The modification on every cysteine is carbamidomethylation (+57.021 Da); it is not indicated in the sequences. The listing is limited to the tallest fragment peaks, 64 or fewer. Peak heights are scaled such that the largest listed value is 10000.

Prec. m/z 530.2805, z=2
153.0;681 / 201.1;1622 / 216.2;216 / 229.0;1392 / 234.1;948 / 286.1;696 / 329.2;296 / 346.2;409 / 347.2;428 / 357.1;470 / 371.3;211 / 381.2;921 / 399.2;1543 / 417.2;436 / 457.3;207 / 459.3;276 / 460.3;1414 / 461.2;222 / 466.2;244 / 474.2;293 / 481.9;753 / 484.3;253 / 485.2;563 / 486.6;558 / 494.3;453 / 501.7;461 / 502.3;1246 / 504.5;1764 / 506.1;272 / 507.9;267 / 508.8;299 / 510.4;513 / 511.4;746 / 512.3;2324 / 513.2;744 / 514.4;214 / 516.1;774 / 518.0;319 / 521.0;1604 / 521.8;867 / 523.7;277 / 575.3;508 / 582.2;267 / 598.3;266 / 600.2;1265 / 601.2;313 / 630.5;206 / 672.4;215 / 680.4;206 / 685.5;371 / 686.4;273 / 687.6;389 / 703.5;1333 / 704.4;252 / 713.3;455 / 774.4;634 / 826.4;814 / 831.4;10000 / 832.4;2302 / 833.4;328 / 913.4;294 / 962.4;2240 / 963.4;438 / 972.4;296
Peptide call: PMGAQDLISK
Match confidence: 0.99
Formula: C45H78N12O15S; Calculated mass: 1058.5430 Da; Mass error: +3.2 ppm; Intensity explained: 59%; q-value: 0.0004; Observed mass: 1058.546 Da; Cleavage: one end was not made by the enzyme; Order not fixed by the main ion series: none
Assigned peaks:
y2 234.1
y3 347.2
y4 460.3
y5 575.3
y6 703.5
y7 774.4
y8 831.4
y9 962.4
b2 229.0
b3 286.1
b4 357.1
b5 485.2
b6 600.2
b7 713.3
b8 826.4
b9 913.4
y2-H2O 216.2
b6-H2O 582.2
a2 201.1
p-H2O²⁺ 521.0
y4+i 461.2
b6+i 601.2
y6+i 704.4
y8+i 832.4
y9+i 963.4

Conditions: Recorded for this sample: run type: standard; material: synthetic tryptic peptide pool. Instrument used: Orbitrap Fusion ETD. Fragmentation used: CID. Fragment m/z values are accurate only to about 0.5. These are synthetic peptides, not a digest.